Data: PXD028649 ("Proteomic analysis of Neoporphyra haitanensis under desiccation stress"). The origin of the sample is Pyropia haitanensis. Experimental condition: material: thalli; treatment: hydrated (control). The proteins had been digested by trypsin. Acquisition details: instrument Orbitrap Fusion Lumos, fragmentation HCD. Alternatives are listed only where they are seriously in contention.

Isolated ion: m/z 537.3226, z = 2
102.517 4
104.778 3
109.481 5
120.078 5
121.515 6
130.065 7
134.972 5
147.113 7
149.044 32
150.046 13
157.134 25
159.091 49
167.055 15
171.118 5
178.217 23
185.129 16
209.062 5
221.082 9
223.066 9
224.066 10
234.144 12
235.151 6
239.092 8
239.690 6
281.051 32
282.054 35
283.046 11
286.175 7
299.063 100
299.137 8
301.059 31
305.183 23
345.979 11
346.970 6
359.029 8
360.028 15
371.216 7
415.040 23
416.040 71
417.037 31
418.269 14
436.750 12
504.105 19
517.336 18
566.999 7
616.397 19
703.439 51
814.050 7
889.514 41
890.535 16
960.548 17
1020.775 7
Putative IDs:
1. LAWSVVIASK (0.99)
Modifications: none
Formula: C51H84N12O13
Theoretical neutral mass: 1072.6281 Da
Matched intensity: 33%
Cleavages seen: 9 of 9
Order not shown by the fragments: none
Ion assignments: y1 147.11; y2 234.14; y3 305.18; y4 418.27; y5 517.34; y6 616.40; y7 703.44; y8 889.51; y9 960.55; b2 185.13; y8-NH3^2 436.75; a2 157.13; internal-SVV 286.18; imm(W) 159.09